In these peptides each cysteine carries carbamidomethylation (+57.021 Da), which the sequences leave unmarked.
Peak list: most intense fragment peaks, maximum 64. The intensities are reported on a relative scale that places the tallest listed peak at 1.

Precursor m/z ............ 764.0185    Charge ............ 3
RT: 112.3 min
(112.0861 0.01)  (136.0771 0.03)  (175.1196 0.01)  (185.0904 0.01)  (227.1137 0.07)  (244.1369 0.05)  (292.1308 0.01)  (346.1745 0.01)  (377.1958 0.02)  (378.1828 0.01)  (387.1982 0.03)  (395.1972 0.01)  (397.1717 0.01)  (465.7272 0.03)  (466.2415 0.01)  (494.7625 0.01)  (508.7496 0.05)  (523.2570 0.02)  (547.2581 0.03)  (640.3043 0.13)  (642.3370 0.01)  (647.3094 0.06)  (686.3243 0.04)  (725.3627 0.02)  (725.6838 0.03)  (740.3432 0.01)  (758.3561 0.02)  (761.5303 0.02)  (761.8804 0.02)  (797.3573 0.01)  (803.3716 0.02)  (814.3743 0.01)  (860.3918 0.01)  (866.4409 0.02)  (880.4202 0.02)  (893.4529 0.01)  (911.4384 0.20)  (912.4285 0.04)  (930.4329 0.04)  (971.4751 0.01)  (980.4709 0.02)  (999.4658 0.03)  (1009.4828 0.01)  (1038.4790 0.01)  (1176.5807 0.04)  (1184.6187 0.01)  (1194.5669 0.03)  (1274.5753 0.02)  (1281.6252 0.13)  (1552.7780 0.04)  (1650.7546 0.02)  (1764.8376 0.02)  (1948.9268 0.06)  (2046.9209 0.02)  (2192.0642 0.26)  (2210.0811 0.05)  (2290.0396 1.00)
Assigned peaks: 175.1196 y1 +R | 395.1972 y3 +YG | 466.2415 y4 +A | 523.2570 y5 +G | 686.3243 y6 +Y | 814.3743 y7 +Q | 911.4384 y8 +P | 1274.5753 y11 +PVS(ph) | 1650.7546 y14 +YGR | 2046.9209 y18 | 244.1369 b2 +SR | 640.3043 b6 | 803.3716 b7 +Y | 860.3918 b8 +G | 508.7496 b9++ +R | 377.1958 y3-H2O | 378.1828 y3-NH3 | 797.3573 y7-NH3 | 980.4709 y9-H3PO4 | 1176.5807 y11-H3PO4 | 1552.7780 y14-H3PO4 | 1764.8376 y16-H3PO4 | 1948.9268 y18-H3PO4 | 227.1137 b2-NH3 | 999.4658 b9-NH3 | 1281.6252 b12-H3PO4 | 1009.4828 b19-H3PO4++ | 758.3561 prec-NH3+++ | 2290.0396 prec | 292.1308 int(YGA) | 397.1717 int(PSPD) | 112.0861 Imm-R-NH3 | 136.0771 Imm-Y
Match: SRPSPDYGRPVS(ph)PQYGAYGR - 99%
Modifications: phosphorylation on S12
Precursor mass error: +0.4 ppm
Cleavages seen: 12 of 19
Order not shown by the fragments: S1-R2, P3-D6, P10-S12, Y18-G19

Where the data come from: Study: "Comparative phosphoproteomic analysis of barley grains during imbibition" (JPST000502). Embryos from imbibed half-grains were extracted in 8 M urea, digested with Lys-C and trypsin, and SDB-XC desalted. Phosphopeptides were enriched by HAMMOC titania tips and analysed by LC-MS/MS on a TripleTOF 5600. Recorded for this sample: organism: Hordeum vulgare; strain: Golden Promise; material: embryo; extract: phosphopeptide enrichment (HAMMOC, titania). The proteins were cleaved with trypsin. The measurements were made on TripleTOF 5600.